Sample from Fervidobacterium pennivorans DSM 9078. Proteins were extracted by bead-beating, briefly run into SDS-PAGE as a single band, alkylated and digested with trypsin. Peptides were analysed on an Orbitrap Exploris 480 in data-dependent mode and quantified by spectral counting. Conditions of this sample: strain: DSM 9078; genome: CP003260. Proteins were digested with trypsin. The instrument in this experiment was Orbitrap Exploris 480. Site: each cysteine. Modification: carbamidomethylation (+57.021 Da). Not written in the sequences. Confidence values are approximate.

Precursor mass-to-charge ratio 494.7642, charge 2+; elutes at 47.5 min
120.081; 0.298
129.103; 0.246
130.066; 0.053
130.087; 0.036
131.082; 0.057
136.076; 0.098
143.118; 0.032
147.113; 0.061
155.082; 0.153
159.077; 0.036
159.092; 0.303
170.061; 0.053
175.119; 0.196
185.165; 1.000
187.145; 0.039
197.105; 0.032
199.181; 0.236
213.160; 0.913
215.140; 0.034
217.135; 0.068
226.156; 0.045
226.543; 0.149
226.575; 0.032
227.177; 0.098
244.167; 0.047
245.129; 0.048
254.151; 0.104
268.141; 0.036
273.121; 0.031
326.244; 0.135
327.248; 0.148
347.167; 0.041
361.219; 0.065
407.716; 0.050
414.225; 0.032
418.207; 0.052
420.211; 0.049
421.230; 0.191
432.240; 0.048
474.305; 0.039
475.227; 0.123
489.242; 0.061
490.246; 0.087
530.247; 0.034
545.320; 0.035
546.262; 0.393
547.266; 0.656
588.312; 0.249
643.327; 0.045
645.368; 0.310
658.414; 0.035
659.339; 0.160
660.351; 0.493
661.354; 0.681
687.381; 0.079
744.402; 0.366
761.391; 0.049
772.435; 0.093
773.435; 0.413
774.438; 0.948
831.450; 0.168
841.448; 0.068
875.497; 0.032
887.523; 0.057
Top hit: FPGVLANDR (very high, 99%)
PTMs: none
Theoretical neutral mass: 987.5138 Da
Error: +0.1 ppm
Matched intensity: 16%
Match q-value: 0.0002
Protein match: ATPase component of uncharacterized ABC-type transporter (Ferpe_0005, H9U9H5)
Residues: 33-41
Taxon: Fervidobacterium pennivorans
Peak assignments: 175.119 [y1] | 475.227 [y4] | 588.312 [y5] | 687.381 [y6] | 744.402 [y7] | 841.448 [y8] | 421.230 [y8++] | 245.129 [b2] | 273.121 [y2-NH3] | 217.135 [a2] | 120.081 [immonium F]